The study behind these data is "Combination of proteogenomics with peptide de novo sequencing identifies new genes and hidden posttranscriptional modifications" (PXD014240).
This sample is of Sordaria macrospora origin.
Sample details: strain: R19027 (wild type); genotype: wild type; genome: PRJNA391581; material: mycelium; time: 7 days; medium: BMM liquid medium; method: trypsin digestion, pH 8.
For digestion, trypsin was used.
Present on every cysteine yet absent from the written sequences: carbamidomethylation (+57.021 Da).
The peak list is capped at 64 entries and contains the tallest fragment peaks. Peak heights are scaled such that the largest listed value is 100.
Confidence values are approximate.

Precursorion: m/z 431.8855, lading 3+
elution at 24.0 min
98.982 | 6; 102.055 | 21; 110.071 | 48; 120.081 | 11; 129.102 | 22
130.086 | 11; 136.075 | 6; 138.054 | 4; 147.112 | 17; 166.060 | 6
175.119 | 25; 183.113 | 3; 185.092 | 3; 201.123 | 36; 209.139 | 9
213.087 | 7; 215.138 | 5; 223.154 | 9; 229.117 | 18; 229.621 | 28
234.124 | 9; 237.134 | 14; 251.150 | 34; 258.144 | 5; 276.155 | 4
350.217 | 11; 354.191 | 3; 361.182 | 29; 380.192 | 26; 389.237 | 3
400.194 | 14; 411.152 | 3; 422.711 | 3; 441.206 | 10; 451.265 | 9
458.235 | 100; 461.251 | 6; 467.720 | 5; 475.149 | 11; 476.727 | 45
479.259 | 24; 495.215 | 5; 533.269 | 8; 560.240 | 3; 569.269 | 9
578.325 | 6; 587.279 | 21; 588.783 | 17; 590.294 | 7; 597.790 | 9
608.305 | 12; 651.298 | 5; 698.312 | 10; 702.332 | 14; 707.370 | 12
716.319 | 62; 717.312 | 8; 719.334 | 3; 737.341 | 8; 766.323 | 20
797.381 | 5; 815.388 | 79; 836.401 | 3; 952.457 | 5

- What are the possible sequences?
  - VELHVEEPGER (prob. 99%)

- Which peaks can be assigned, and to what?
  102.055 imm. E; 110.071 imm. H; 175.119 y1; 201.123 a2; 209.139 HV-28 internal; 223.154 LH-28 internal; 229.117 b2; 229.621 y4(2+); 237.134 HV internal; 251.150 LH internal; 350.217 LHV internal; 354.191 b6(2+); 361.182 y3; 380.192 ELH internal; 441.206 y4-17; 451.265 a4; 458.235 y4; 461.251 b4-18; 467.720 y8-18(2+); 476.727 y8(2+); 479.259 b4; 495.215 HVEE internal; 533.269 y9(2+); 569.269 y5-18; 578.325 b5; 587.279 y5; 588.783 y10-18(2+); 597.790 y10(2+); 698.312 y6-18; 707.370 b6; 716.319 y6; 797.381 y7-18; 815.388 y7